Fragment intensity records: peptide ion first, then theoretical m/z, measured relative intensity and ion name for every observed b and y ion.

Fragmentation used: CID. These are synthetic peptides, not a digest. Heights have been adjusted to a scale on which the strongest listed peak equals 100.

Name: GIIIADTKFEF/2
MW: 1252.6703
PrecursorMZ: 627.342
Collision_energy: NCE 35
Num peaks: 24
284.197 31 b3
295.129 4 y2
393.687 2 y6^2
397.281 19 b4
406.747 3 b8^2
429.206 2 y7^2
442.197 11 y3
468.318 25 b5
480.282 9 b9^2
485.748 5 y8^2
542.290 23 y9^2
544.803 96 b10^2
570.292 26 y4
583.345 28 b6
598.832 27 y10^2
671.340 18 y5
684.393 13 b7
786.367 52 y6
812.488 17 b8
857.404 100 y7
959.556 41 b9
970.488 45 y8
1083.572 4 y9
1088.599 88 b10

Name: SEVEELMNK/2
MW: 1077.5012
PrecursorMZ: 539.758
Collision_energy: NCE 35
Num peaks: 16
217.082 44 b2
261.156 14 y2
316.150 17 b3
317.665 2 y5^2
392.196 23 y3
431.721 19 y7^2
445.193 10 b4
496.242 1 y8^2
505.280 13 y4
574.235 9 b5
634.323 24 y5
687.320 20 b6
763.365 56 y6
818.360 14 b7
862.434 100 y7
932.403 8 b8

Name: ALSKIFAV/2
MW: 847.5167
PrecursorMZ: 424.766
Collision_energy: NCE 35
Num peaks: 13
185.128 27 b2
189.123 7 y2
272.160 2 b3
336.192 4 y3
366.226 4 b7^2
389.247 2 y7^2
400.255 1 b4
449.276 1 y4
513.340 4 b5
577.371 3 y5
660.408 11 b6
664.403 100 y6
731.445 30 b7

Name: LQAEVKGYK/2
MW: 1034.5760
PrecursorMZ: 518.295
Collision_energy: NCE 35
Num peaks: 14
242.150 23 b2
313.187 5 b3
367.198 10 y3
397.724 3 y7^2
442.230 3 b4
461.753 11 y8^2
495.293 5 y4
541.298 2 b5
594.361 9 y5
669.393 1 b6
723.404 12 y6
794.441 100 y7
889.478 7 b8
922.499 2 y8

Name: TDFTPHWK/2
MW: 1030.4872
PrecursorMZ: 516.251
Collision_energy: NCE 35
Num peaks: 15
217.082 30 b2
284.156 3 y4^2
333.192 27 y2
364.150 16 b3
408.214 62 y6^2
443.198 3 b7^2
465.198 24 b4
465.727 24 y7^2
470.251 14 y3
567.304 100 y4
668.352 43 y5
699.310 22 b6
815.420 86 y6
885.389 16 b7
930.447 5 y7